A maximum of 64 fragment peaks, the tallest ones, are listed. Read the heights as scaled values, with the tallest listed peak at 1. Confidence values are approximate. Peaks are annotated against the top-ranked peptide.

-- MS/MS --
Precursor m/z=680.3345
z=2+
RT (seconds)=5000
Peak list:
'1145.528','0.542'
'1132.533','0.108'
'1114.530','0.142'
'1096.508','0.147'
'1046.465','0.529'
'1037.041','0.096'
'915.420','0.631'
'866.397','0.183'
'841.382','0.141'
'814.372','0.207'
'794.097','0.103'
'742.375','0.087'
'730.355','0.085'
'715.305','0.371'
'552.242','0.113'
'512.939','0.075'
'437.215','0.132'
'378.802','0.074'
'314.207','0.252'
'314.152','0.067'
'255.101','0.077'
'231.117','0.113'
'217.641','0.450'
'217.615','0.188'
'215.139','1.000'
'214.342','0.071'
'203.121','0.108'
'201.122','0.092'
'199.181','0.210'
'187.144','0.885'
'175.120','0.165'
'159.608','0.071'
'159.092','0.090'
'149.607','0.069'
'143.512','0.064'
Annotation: 175.120 y1, 187.144 a2, 201.122 int. TV, 203.121 int. VM-28, 215.139 b2, 231.117 int. VM, 314.207 b3, 437.215 y3, 552.242 y4, 715.305 y5, 814.372 y6, 915.420 y7, 1046.465 y8, 1145.528 y9
Peptide call: TLVMTVYDFDR
Confidence: 0.99
Modified residues: none | Theoretical neutral mass: 1358.6540 Da | Mass error: +0.3 ppm | Explained intensity: 66% | Cleavages seen: 8 of 10 | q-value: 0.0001 | Residues the ladder does not order: T1-L2, F9-D10

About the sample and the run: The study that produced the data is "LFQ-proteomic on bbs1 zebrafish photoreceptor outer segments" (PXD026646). The sample originates from Danio rerio. Conditions of this sample: material: photoreceptor outer segments (retina); genotype: bbs1 knockout; time: adult, 5 months; extract: sucrose gradient enriched outer segments. Protease used: trypsin. Setup: Q Exactive HF, HCD.